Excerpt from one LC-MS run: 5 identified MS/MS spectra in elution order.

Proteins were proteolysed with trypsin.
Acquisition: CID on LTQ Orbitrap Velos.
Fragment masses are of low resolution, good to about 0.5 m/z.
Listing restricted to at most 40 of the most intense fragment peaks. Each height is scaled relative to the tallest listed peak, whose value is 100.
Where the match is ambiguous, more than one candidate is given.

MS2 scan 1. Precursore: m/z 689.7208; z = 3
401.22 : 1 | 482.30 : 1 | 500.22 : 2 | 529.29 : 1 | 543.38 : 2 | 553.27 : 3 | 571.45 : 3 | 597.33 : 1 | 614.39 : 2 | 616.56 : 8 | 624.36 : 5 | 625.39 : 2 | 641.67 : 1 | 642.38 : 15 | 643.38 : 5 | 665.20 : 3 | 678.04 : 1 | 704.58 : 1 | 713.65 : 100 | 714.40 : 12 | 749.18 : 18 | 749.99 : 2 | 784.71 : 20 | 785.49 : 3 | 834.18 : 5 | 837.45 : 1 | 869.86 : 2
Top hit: SEIAVAAPPPPPAPKPEVATK
Conf.: strong, 90%
Other possibilities: nothing close
PTMs: none; Chemical formula: C95H155N23O28; Theoretical neutral mass: 2066.1412 Da
Peak annotations: {"543.38": "a6", "553.27": "b6-H2O", "571.45": "b6", "616.56": "y12²⁺", "624.36": "b7-H2O", "625.39": "b7-H2O+i", "642.38": "b7", "643.38": "b7+i", "665.20": "y13²⁺", "713.65": "y14²⁺", "749.18": "y15²⁺", "784.71": "y16²⁺", "834.18": "y17²⁺"}

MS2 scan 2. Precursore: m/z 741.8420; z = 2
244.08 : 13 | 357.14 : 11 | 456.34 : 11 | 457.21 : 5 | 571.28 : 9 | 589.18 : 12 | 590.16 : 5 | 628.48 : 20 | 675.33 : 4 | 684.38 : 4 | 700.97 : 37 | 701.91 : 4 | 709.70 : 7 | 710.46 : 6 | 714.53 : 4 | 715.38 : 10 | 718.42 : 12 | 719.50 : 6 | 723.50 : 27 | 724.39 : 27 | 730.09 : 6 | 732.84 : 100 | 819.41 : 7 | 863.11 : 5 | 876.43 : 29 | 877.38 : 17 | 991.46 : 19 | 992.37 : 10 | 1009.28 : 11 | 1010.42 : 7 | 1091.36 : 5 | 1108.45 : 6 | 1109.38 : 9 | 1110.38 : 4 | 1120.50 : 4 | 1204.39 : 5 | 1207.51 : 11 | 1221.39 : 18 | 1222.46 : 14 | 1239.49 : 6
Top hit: EM(ox)SQDGTFDVLPK
Conf.: very strong, 99%
Other possibilities: nothing close
PTMs: oxidation on M2; Chemical formula: C63H99N15O24S; Theoretical neutral mass: 1481.6708 Da
Peak annotations: {"244.08": "y2", "357.14": "y3", "456.34": "y4", "571.28": "y5", "589.18": "b5-H2O", "718.42": "y6", "719.50": "y6+i", "732.84": "precursor-H2O²⁺", "819.41": "y7", "876.43": "y8", "877.38": "y8+i", "991.46": "y9", "992.37": "y9+i", "1009.28": "b9-H2O", "1108.45": "b10-H2O", "1109.38": "b10-NH3", "1110.38": "b10-NH3+i", "1221.39": "b11-H2O", "1239.49": "b11"}

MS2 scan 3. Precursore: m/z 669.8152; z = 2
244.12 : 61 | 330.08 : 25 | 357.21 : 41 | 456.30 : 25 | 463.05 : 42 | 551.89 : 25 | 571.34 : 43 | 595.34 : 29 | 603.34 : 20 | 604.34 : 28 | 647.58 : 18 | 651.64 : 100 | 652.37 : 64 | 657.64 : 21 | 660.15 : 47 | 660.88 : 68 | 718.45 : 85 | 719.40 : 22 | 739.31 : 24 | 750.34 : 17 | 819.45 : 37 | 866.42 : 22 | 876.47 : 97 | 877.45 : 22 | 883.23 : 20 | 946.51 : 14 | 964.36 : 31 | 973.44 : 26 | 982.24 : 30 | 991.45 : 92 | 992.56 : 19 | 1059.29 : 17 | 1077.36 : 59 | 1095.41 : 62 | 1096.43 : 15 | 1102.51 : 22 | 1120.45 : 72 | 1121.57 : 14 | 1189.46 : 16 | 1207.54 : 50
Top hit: MSEDGTFDVLPK
Conf.: very strong, 99%
Other possibilities: nothing close
PTMs: none; Chemical formula: C58H91N13O21S; Theoretical neutral mass: 1337.6173 Da
Peak annotations: {"244.12": "y2", "330.08": "b3-H2O", "357.21": "y3", "456.30": "y4", "463.05": "b4", "551.89": "y10-H2O²⁺", "571.34": "y5", "595.34": "y11-H2O²⁺", "604.34": "y11²⁺", "660.88": "precursor-H2O²⁺", "718.45": "y6", "719.40": "y6+i", "750.34": "b7-H2O", "819.45": "y7", "876.47": "y8", "877.45": "y8+i", "883.23": "b8", "964.36": "b9-H2O", "973.44": "y9-H2O", "982.24": "b9", "991.45": "y9", "992.56": "y9+i", "1095.41": "b10", "1096.43": "b10+i", "1102.51": "y10-H2O", "1120.45": "y10", "1121.57": "y10+i", "1189.46": "y11-H2O", "1207.54": "y11"}

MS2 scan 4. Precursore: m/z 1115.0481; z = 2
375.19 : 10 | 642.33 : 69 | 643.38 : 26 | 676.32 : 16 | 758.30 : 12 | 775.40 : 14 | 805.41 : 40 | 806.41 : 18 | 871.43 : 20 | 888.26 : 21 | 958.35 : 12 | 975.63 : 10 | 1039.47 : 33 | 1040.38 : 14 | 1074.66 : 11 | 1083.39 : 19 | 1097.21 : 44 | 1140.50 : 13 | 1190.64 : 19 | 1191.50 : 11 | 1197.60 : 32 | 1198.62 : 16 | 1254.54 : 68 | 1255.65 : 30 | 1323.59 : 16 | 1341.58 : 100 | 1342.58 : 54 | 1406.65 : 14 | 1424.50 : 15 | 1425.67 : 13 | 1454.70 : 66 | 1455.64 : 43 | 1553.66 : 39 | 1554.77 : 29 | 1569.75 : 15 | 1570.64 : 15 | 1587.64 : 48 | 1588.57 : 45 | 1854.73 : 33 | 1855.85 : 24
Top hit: DLYGNIVLSGGSTM(ox)FPSIADR
Conf.: strong, 90%
Other possibilities: nothing close
PTMs: oxidation on M14; Chemical formula: C97H153N25O33S; Theoretical neutral mass: 2228.0783 Da
Peak annotations: {"676.32": "b6", "758.30": "b7-NH3", "775.40": "b7", "805.41": "y7", "806.41": "y7+i", "871.43": "b8-NH3", "958.35": "b9-NH3", "975.63": "b9", "1140.50": "y10", "1197.60": "y11", "1198.62": "y11+i", "1254.54": "y12", "1255.65": "y12+i", "1323.59": "y13-H2O", "1341.58": "y13", "1342.58": "y13+i", "1406.65": "b14-H2O", "1424.50": "b14", "1425.67": "b14+i", "1454.70": "y14", "1455.64": "y14+i", "1553.66": "y15", "1554.77": "y15+i"}

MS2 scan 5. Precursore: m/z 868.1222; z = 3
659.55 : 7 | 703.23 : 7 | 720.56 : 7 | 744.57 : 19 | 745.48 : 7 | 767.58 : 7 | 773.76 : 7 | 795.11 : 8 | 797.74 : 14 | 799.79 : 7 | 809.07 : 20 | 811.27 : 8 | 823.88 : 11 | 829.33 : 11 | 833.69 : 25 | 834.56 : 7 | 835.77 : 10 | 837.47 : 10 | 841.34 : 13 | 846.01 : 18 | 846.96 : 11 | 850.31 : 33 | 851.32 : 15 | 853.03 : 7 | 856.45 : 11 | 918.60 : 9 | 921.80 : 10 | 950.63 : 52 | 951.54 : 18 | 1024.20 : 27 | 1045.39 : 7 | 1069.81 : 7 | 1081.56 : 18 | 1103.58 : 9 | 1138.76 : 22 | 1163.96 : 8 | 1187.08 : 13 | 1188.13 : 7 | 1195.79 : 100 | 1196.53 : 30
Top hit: VINDNFGIIEGLM(ox)TTVHAITATQK
Conf.: strong, 90%
Other possibilities: nothing close
PTMs: oxidation on M13; Chemical formula: C114H188N30O37S; Theoretical neutral mass: 2601.3472 Da
Peak annotations: {"659.55": "y12²⁺", "703.23": "b6", "744.57": "y14²⁺", "767.58": "b14²⁺", "797.74": "y22³⁺", "809.07": "y15²⁺ or b15-H2O²⁺", "856.45": "b8-NH3 or y16-H2O²⁺", "950.63": "y18²⁺", "1024.20": "y19²⁺", "1081.56": "y20²⁺", "1138.76": "y21²⁺", "1195.79": "y22²⁺"}